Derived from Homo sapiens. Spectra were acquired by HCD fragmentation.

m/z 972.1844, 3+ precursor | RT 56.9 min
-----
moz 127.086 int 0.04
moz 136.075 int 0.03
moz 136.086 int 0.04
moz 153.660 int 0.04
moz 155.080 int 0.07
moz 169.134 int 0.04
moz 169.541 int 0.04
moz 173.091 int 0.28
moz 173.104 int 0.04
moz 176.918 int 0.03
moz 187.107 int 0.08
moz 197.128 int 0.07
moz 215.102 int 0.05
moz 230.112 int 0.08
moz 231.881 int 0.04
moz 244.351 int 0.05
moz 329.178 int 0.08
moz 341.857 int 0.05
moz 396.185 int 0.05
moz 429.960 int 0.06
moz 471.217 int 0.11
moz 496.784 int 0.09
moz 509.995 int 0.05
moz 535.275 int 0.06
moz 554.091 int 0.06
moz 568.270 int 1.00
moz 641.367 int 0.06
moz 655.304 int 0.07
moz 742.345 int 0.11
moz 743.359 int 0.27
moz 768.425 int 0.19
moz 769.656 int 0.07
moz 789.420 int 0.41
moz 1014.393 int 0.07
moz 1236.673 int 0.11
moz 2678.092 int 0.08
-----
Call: GALSPVLMLSAAPEPPPRPPPALSPPGSGPG
Confidence: low, 60%
Annotated peaks: 155.080 -> y2-H2O, 169.134 -> int PV-CO, 173.091 -> y2, 197.128 -> int PV, 230.112 -> y3, 329.178 -> b4, 396.185 -> int PPGSG, 471.217 -> y6, 568.270 -> y7, 641.367 -> int PVLMLS, 655.304 -> y8, 789.420 -> y17++